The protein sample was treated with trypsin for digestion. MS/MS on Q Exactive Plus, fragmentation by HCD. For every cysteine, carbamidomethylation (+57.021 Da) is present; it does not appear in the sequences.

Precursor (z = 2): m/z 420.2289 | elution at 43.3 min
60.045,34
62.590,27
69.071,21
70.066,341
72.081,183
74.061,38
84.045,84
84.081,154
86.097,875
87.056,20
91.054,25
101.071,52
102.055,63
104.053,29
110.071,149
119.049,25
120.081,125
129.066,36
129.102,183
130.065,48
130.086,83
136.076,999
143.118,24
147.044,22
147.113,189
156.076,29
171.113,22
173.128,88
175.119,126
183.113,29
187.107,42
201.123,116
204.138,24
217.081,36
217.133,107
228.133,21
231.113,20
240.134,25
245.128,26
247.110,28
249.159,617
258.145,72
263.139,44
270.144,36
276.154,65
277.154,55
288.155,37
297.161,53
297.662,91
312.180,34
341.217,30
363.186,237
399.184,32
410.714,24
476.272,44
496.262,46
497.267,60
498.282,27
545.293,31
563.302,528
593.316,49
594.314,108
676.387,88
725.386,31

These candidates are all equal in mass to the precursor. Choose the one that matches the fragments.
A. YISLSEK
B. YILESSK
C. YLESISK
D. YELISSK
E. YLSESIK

Best fit: A

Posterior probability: 98%
Ions assigned: 147.113 is y1, 276.154 is y2, 363.186 is y3, 476.272 is y4, 563.302 is y5, 676.387 is y6, 277.154 is b2, 129.102 is y1-H2O, 130.086 is y1-NH3, 258.145 is y2-H2O, 545.293 is y5-H2O, 249.159 is a2, 173.128 is int IS-CO, 183.113 is int IS-H2O, 201.123 is int IS, 217.081 is int SE, 270.144 is int SLS-H2O, 288.155 is int SLS, 60.045 is imm(S), 84.045 is imm(E-H2O), 84.081 is imm(K-NH3), 86.097 is imm(L/I), 102.055 is imm(E), 136.076 is imm(Y)